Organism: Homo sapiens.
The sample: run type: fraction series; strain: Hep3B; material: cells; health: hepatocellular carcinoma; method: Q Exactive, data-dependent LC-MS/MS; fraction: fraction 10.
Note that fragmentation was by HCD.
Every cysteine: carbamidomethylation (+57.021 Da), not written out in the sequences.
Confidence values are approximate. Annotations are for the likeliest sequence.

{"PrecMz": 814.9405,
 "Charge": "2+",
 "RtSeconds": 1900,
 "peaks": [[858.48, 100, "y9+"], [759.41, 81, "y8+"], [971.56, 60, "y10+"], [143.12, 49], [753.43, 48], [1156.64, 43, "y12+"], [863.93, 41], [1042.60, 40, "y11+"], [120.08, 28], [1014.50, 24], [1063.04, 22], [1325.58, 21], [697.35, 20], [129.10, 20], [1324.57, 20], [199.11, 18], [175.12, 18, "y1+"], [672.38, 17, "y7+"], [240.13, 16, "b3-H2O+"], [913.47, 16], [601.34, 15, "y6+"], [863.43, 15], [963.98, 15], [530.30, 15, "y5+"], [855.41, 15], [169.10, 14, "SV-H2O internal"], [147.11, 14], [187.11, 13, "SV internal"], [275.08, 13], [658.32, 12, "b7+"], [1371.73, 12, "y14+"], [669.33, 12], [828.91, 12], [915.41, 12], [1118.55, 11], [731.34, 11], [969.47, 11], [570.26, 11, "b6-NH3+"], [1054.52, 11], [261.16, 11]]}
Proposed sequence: ASVSQNAIVSAAGNIAR
Reliability: 99%
Alternatives: -
Chemical formula: C67H117N23O24; Calculated monoisotopic mass: 1627.8642 Da; Precursor mass error: +1.4 ppm; Explained intensity: 49%; Backbone bonds with an ion: 10 of 16; Residues the ladder does not order: A1-V3, S4-Q5, G13-A16